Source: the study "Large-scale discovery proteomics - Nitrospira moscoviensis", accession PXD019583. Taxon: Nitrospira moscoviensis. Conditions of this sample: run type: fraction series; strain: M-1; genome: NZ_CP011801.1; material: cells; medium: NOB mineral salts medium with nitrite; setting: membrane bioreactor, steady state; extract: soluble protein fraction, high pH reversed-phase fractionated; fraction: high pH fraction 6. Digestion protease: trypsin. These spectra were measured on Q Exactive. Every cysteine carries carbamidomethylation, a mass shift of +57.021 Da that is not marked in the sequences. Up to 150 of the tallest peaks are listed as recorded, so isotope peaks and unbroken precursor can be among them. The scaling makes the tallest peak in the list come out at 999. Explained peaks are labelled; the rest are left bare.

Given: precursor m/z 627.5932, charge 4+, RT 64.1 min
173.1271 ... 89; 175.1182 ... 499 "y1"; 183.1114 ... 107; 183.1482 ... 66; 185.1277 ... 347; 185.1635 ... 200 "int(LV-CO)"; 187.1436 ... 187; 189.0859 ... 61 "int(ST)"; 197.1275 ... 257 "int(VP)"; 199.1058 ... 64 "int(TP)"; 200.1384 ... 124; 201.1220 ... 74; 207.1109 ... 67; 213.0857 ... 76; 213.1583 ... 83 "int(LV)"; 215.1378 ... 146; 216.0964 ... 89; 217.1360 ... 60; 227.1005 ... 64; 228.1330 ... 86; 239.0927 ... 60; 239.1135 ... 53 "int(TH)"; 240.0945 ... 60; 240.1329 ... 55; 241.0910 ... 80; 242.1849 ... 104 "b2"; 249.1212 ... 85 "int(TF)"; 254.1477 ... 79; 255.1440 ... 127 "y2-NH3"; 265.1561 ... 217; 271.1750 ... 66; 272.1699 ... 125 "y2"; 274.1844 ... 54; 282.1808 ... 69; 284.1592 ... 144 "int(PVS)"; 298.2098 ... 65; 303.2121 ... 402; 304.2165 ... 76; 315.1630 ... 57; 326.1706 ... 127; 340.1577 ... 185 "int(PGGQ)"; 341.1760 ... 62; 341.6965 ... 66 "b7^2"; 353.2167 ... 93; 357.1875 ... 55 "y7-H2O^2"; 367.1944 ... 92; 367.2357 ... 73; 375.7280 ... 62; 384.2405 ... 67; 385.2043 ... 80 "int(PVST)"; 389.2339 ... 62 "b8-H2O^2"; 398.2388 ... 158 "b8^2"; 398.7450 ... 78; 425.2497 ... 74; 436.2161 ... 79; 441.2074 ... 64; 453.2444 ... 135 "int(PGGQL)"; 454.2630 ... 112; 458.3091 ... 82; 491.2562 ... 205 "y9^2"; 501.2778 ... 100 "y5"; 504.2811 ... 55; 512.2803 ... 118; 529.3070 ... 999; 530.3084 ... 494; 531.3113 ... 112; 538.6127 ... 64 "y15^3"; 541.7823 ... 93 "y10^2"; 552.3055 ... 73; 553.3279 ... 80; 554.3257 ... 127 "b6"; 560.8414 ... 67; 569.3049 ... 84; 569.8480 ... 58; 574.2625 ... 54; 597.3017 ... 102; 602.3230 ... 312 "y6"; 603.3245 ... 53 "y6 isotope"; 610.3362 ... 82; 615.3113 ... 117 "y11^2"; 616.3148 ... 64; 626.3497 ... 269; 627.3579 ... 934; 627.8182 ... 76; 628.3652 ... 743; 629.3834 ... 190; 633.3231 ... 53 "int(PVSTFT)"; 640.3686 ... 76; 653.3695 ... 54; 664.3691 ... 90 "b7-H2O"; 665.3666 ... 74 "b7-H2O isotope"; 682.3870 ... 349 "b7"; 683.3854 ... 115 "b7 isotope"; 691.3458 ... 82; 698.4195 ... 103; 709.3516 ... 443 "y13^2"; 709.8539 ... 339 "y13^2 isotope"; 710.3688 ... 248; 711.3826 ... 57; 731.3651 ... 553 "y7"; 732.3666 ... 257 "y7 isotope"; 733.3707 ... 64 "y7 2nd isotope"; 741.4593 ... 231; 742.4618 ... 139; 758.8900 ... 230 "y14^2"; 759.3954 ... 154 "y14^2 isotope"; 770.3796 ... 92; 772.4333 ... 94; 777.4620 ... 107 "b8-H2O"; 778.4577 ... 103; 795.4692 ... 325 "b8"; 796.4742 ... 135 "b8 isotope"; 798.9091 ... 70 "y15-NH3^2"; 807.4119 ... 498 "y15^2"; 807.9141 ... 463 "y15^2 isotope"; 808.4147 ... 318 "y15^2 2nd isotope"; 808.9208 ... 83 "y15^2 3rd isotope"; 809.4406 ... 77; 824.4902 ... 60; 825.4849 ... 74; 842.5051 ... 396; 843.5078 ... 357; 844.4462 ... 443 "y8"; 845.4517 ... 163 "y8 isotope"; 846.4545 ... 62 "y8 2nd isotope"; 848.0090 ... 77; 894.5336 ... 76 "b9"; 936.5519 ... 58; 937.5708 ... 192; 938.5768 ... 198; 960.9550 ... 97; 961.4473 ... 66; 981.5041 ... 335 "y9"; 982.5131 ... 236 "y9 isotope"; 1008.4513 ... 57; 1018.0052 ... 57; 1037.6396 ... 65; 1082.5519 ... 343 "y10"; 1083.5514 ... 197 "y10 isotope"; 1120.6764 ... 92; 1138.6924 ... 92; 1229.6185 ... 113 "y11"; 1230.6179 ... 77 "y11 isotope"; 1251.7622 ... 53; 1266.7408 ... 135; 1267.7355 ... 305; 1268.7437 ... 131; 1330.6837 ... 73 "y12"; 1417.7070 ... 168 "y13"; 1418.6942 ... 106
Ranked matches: {"IKTPGGQLVPVSTFTHIETGTAPR": "99%"}
Mods: none
Theoretical neutral mass: 2506.3544 Da
Mass error: -4.3 ppm
Bonds covered: 17 of 23
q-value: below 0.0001
Species: Nitrospira moscoviensis
Order not fixed by the main ion series: I1-K2, T3-G6, G20-A22
Apparently also in the isolation window: LALSVKPDLVTLVPEKR [z=3] - 185.13 = b2, 298.21 = b3, 303.21 = y2, 529.31 = y4, 741.46 = y6, 842.51 = y7, 937.57 = b9, 1266.74 = y11